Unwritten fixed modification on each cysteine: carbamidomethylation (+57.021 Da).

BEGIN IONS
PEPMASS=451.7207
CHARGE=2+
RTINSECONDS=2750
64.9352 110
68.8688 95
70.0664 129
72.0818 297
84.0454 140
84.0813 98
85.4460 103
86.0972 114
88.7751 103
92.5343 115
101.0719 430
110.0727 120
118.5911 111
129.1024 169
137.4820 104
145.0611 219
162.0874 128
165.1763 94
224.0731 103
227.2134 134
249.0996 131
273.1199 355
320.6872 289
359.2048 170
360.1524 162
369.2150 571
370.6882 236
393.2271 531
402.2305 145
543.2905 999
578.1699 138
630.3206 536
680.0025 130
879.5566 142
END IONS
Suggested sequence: SGQSPSPSR (highly likely, 95%)
PTMs: none
Cleavages seen: 4 of 8
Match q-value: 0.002
Protein match: Hornerin (HRNR, Q86YZ3)
Organism: Homo sapiens
Peptide ends: one end was not made by the enzyme
Residues the ladder does not order: S1-G2, P5-S6, P7-R9
Peaks accounted for: {"y(5)": 543.2905, "y(6)": 630.3206, "imm(Q)": 101.0719, "b(3)": 273.1199, "y(7)-H2O^2+": 370.6882, "b(2)": 145.0611, "y(3)": 359.2048, "b(4)": 360.1524, "imm(Q-NH3)": 84.0454, "imm(P)": 70.0664}

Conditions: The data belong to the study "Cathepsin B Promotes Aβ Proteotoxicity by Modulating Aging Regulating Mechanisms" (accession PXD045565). Sample organism: Caenorhabditis elegans. The peptides come from proteins digested with trypsin. Instrument: Q Exactive (fragmentation by HCD).